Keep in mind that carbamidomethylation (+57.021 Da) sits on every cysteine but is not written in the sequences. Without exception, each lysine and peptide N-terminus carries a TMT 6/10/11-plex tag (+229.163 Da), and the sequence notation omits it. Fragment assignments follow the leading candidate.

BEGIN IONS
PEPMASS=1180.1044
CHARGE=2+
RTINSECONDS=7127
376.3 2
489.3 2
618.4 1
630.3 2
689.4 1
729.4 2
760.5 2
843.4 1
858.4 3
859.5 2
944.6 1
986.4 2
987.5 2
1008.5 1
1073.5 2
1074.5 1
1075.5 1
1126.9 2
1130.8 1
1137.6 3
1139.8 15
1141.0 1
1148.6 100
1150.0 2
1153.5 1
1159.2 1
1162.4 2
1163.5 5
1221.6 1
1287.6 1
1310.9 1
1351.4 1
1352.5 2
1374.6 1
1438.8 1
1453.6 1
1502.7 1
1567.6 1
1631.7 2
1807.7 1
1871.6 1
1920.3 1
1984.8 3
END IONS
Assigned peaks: {"376.3": "y1+", "489.3": "y2+", "618.4": "y3+", "689.4": "y4+", "760.5": "y5+", "1139.8": "y8+", "630.3": "b4+", "729.4": "b5+", "858.4": "b6+", "986.4": "b7+", "1073.5": "b8+", "859.5": "b6+ 13C", "987.5": "b7+ 13C", "1074.5": "b8+ 13C", "1141.0": "y8+ 13C"}
Possible identities:
#1 NATNVEQSFMTM(ox)AAEIK | 0.85
Mods: oxidation on M12; Elemental formula: C95[13C]8H169N23[15N]2O33S2; Precursor mass error: -1.0 ppm; Bonds covered: 11 of 16; Neutral mass: 2358.194 Da

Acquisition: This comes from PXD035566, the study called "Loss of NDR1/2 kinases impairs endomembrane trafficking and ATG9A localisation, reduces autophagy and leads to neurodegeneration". organism=Mus musculus. Recorded for this sample: strain: C57BL/6J background; material: hippocampus; time: postnatal day 20; extract: total proteome (phospho-enrichment flow-through), high-pH reversed-phase fraction; tmt mix: 5 control and 5 Ndr1/2 double knockout hippocampi; fraction: high-pH fraction 4. Peptides were generated by digestion with trypsin. Acquisition: CID on Orbitrap Eclipse. Fragments were measured at unit resolution, so match them within 0.5 m/z.